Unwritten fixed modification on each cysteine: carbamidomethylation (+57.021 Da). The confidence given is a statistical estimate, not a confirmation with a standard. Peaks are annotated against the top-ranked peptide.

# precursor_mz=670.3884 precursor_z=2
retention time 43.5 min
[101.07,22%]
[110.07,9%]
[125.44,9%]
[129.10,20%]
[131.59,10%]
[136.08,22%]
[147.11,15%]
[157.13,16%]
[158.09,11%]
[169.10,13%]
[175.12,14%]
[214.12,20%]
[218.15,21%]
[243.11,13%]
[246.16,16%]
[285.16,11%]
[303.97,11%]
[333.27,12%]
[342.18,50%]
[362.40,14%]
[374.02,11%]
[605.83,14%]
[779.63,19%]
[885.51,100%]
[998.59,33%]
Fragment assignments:
mz,ion
147.11,y1 +K
218.15,y2 +A
885.51,y8
998.59,y9 +I
214.12,b2 +VN
342.18,b3 +Q
129.10,y1-H2O
243.11,NQ internal
101.07,imm. Q
Candidate: VNQINNINLVAK
Confidence: 90%
Modifications: none
Error: +0.2 ppm
Intensity explained: 58%
Bond coverage: 5 of 11

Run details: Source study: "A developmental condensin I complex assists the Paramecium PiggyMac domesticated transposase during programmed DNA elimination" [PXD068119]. The sample was sourced from Paramecium tetraurelia. The proteins had been digested by trypsin. The peptides were measured on timsTOF Pro 2.